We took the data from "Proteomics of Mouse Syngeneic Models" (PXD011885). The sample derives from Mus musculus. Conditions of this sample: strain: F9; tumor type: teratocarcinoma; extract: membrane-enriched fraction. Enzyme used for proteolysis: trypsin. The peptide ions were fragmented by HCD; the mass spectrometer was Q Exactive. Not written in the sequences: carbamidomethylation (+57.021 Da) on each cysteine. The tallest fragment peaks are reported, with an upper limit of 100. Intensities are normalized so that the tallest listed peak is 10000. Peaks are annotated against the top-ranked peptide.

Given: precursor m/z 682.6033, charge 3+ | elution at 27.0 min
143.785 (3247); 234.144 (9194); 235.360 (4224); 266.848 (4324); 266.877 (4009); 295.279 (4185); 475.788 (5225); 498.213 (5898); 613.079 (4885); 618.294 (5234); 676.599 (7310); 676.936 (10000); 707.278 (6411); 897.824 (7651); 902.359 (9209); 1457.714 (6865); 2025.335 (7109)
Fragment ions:
mz,ion
676.936,precursor-NH3 3+
902.359,y16 2+
234.144,y2
897.824,b16-H2O 2+
676.599,precursor-H2O 3+
707.278,y6
Proposed peptide: QNGSNDSDRYSDNDEDSK
Estimated probability: 60%
Observed mass: 2044.788 Da